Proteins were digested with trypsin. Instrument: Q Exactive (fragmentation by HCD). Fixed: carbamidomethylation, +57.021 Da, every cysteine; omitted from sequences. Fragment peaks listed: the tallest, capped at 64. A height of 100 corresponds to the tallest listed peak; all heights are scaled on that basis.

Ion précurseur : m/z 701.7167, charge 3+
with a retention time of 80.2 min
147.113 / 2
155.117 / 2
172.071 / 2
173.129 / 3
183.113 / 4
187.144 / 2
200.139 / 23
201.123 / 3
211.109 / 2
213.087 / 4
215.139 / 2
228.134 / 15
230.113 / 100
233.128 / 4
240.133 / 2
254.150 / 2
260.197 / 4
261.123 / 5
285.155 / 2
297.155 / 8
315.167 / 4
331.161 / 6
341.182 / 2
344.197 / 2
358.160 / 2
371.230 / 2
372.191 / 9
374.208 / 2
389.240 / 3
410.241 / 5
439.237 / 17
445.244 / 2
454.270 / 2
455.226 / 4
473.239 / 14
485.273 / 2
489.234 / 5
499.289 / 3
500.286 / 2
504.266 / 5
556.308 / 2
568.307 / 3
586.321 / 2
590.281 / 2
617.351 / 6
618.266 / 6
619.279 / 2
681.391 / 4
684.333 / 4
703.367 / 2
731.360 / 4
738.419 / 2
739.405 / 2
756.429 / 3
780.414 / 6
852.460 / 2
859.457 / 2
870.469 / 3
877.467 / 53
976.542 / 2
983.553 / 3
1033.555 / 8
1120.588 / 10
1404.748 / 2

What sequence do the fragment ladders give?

The precursor m/z of 701.7167 at charge 3+ translates to a neutral mass of 2102.128 Da.

Beginning at water plus a proton (19.018), read the y ions from the C-terminus:
y1 147.113: +128.095 = K
y2 260.197: +113.084 = L/I
y3 389.240: +129.043 = E
y4 504.266: +115.026 = D
y5 617.351: +113.085 = L/I
y6 780.414: +163.063 = Y
y7 877.467: +97.053 = P
y8 976.542: +99.075 = V
y9 1033.555: +57.013 = G
y10 1120.588: +87.033 = S
y? 1404.748: +284.160 = a gap (could be Q + R, in either order)
From the final y ion to the full peptide (MH+): 698.39 = an unassigned stretch

Take a proton (1.007) as the start and read the b series from the N-terminus:
b2 228.134: +227.127 = a gap (could be A + R, or L/I + N, or Q + V, in either order)
b3 315.167: +87.033 = S
b5 499.289: +184.122 = a gap (could be A + L/I, in either order)
b6 586.321: +87.032 = S
b8 756.429: +170.108 = a gap (could be A + V, or G + L/I, in either order)
b9 870.469: +114.040 = N
b10 983.553: +113.084 = L/I

Between the cleavages of b 586.321 and y 1404.748, by the precursor mass: 113.07 = L/I
Between the cleavages of b 756.429 and y 1404.748, by the precursor mass: 57.03 = G

Result: [gap 227.127]S[gap 184.122]SLGNLSGVPYLDELK, incomplete where a mass is shown. Each L may be isoleucine.

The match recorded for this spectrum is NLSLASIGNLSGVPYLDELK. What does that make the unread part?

227.127: NL, 227.127 by calculation
184.122: LA, 184.121 by calculation
The whole peptide comes to 2102.126 Da, against 2102.128 measured.

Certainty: very strong
Fragment ions: y1 147.113 | internal GN 172.071 | internal LS-CO 173.129 | internal LS-H2O 183.113 | a2 200.139 | internal LS 201.123 | b2-NH3 211.109 | b2 228.134 | internal PY-CO 233.128 | internal GVP 254.150 | y2 260.197 | internal PY 261.123 | internal IGN 285.155 | b3-H2O 297.155 | b3 315.167 | internal SGVP 341.182 | internal LDE 358.160 | y3-H2O 371.230 | internal SIGN 372.191 | internal PYL 374.208 | y3 389.240 | b4-H2O 410.241 | y7 2+ 439.237 | internal PYLD 489.234 | b5 499.289 | y4 504.266 | b6-H2O 568.307 | b6 586.321 | y5 617.351 | b7-H2O 681.391 | internal PYLDEL 731.360 | b8-H2O 738.419 | b8-NH3 739.405 | b8 756.429 | y6 780.414 | b9-H2O 852.460 | y7-H2O 859.457 | b9 870.469 | y7 877.467 | y8 976.542 | b10 983.553 | y9 1033.555 | y10 1120.588 | y13 1404.748